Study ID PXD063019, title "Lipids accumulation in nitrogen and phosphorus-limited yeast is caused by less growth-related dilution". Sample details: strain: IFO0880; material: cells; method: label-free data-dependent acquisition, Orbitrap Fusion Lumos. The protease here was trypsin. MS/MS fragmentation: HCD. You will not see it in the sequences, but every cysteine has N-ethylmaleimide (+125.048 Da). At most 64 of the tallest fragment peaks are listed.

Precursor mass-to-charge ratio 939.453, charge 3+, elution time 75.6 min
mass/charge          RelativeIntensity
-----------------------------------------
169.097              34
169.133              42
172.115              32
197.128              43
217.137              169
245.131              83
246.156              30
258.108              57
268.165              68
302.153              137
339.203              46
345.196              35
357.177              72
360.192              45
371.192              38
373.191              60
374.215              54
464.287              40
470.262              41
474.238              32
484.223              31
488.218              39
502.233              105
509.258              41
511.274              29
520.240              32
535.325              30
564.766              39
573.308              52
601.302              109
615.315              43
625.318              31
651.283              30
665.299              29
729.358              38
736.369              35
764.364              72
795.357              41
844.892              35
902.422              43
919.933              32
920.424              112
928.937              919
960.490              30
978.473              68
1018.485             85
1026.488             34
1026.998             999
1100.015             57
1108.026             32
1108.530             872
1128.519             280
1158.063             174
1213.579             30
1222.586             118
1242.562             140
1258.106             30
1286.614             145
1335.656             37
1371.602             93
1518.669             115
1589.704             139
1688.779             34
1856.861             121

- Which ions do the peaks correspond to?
  y2 +AR 246.156, y3 +Q 374.215, y4 +H 511.274, y5 +N 625.318, y7 +NY 902.422, y9 +PE 1128.519, y9(2+) 564.766, y10 +N 1242.562, y11 +E 1371.602, y12 +F 1518.669, y13 +A 1589.704, y13(2+) 795.357, y14 +V 1688.779, y14(2+) 844.892, y16 +PA 1856.861, y16(2+) 928.937, y17(2+) +V 978.473, y18(2+) +P 1026.998, y19(2+) +Y 1108.530, y20(2+) +V 1158.063, y21(2+) +E 1222.586, y22(2+) +A 1258.106, y23(2+) +G 1286.614, b2 +ML 245.131, b3 +G 302.153, b4 +A 373.191, b5 +E 502.233, b6 +V 601.302, b7 +Y 764.364, b9 +PV 960.490, y16-H2O(2+) 919.933, y16-NH3(2+) 920.424, y18-NH3(2+) 1018.485, y19-NH3(2+) 1100.015, b5-H2O 484.223, a2 217.137, a4 345.196, a5 474.238, a6 573.308, a7 736.369, int. PA 169.097, int. PV-CO 169.133, int. PV 197.128, int. GAE 258.108, int. VPA 268.165, int. PAVA 339.203, int. GAEV 357.177, int. VYP 360.192, int. LGAE 371.192, int. PVPAV 464.287, int. FENP 488.218, int. PVPAVA 535.325, int. PAVAFE 615.315

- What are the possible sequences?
  #1 MLGAEVYPVPAVAFENPENYNHQAR: 99%

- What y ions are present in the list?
  y2, y3, y4, y5, y7, y9, y10, y11, y12, y13, y14, y16, y17, y18, y19, y20, y21, y22 and y23.

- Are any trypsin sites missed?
  No missed cleavages.

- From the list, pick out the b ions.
  b2, b3, b4, b5, b6, b7 and b9.

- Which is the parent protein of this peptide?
  Cysteine synthase 1 (AAT19DRAFT_12031, A0A2T0AF42, Rhodotorula toruloides), residues 153 to 177; number of other genes with the same peptide: 2.